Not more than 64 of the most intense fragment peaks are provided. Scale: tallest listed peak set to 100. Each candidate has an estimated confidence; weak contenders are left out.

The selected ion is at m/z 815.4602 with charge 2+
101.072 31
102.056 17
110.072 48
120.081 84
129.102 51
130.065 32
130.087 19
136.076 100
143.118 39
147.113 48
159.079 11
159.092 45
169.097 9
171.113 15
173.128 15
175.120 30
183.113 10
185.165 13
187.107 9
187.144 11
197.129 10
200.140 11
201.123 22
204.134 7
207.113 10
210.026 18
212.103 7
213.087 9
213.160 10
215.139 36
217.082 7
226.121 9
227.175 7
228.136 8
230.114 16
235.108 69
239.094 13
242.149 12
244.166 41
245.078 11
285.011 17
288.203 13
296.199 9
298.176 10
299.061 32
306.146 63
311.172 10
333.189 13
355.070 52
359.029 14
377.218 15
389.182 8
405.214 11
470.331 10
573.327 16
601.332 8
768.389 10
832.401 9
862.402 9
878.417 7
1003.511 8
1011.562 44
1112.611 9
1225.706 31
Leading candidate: YAAVLTPDLIELSPK
Confidence in the match: confident, 99%
Error: +2.0 ppm
Explained intensity: 38%
Cleavages seen: 7 of 14
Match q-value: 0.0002
From protein: Nucleoside-diphosphate kinase (Tb10.6k15.3460, Q38AP0)
Residues: 397-411
Protein's organism: Trypanosoma brucei
Peak assignments: {"102.056": "E immonium", "129.102": "y1-H2O", "130.087": "y1-NH3", "136.076": "Y immonium", "147.113": "y1", "207.113": "a2", "235.108": "b2", "242.149": "internal-AAV", "244.166": "y2", "298.176": "internal-LSP", "306.146": "b3", "377.218": "a4", "405.214": "b4", "573.327": "y5", "601.332": "b6-H2O", "1112.611": "y10", "1225.706": "y11"}

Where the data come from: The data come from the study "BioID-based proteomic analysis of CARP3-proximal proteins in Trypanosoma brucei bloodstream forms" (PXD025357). The sample comes from Trypanosoma brucei. Conditions of this sample: material: cells; time: bloodstream form. enzyme=trypsin. Which instrument? Q Exactive. The software merged each recognised isotope cluster into one peak at charge 1.